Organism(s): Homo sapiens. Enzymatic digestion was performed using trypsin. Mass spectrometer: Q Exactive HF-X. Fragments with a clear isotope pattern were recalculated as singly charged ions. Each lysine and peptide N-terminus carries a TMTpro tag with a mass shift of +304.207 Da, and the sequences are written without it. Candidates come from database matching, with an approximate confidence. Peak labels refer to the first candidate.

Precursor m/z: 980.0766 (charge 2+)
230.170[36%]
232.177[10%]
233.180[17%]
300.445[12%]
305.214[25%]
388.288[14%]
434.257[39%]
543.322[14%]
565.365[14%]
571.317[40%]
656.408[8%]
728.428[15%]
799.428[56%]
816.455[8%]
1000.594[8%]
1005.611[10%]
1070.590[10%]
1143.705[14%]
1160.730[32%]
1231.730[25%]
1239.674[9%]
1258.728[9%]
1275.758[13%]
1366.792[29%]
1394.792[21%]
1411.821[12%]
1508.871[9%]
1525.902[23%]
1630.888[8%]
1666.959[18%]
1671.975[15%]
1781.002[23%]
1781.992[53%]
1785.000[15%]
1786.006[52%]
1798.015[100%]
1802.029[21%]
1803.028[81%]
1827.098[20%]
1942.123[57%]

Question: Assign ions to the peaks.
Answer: y2 at 565.37, y3 at 728.43, y4 at 1160.73, y5 at 1275.76, y7 at 1525.90, b1 at 434.26, b2 at 571.32, b4 at 799.43, b5 at 1231.73, b6 at 1394.79, b7 at 1827.10, y4-NH3 at 1143.71, y5-NH3 at 1258.73, y7-NH3 at 1508.87, a2 at 543.32, a3 at 656.41, a6 at 1366.79, intact tag at 305.21

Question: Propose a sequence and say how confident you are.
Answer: EHIDKYKN
Probability: 99%

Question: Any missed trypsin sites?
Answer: The missed-cleavage count is 2, with no cut after K5 and K7.

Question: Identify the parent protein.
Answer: Medium-chain specific acyl-CoA dehydrogenase, mitochondrial (ACADM, P11310), residues 414 to 421.

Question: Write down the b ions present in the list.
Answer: b1, b2, b4, b5, b6 and b7.

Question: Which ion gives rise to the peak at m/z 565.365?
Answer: The annotation at m/z 565.365 is y2, which stands for the last 2 residues (KN), charge 1+.